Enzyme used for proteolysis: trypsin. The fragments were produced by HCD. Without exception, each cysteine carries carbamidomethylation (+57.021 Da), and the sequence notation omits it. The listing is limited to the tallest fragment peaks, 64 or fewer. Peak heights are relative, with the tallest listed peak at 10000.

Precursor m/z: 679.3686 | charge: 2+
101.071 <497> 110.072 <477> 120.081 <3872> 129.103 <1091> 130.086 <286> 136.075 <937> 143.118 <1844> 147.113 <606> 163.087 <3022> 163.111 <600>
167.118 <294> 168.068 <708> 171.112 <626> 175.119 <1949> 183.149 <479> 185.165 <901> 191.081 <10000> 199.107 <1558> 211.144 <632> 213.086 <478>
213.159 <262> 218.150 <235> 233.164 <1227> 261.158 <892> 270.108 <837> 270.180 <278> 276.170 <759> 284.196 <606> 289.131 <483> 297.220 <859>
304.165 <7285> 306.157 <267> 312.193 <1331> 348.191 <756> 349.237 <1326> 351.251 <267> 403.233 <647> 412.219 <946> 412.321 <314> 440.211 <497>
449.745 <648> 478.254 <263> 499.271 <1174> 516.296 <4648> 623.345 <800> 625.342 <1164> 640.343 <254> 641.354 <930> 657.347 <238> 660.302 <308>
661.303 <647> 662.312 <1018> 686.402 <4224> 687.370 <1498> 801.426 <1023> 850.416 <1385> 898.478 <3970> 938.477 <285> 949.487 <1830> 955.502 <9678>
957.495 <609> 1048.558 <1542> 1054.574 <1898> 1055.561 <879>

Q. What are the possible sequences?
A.
  [Carbamyl]-FLVGPDGIPIMR | 99%

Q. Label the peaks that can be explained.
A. 120.081 -> imm. F, 143.118 -> internal GI-CO, 163.087 -> a1+, 171.112 -> internal GI, 175.119 -> y1+, 183.149 -> internal IP-CO, 185.165 -> internal LV-CO, 191.081 -> b1+, 211.144 -> internal IP, 213.086 -> internal PD, 213.159 -> internal LV, 270.108 -> internal GPD, 270.180 -> internal LVG, 276.170 -> a2+, 289.131 -> y2-NH3+, 304.165 -> b2+, 306.157 -> y2+, 403.233 -> b3+, 449.745 -> y8++, 478.254 -> y9++, 499.271 -> y4-NH3+, 516.296 -> y4+, 686.402 -> y6+, 801.426 -> y7+, 898.478 -> y8+, 938.477 -> y9-NH3+, 955.502 -> y9+, 1054.574 -> y10+

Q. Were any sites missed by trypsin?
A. Missed cleavages: none.

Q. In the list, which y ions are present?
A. y1, y2, y4, y6, y7, y8, y9 and y10.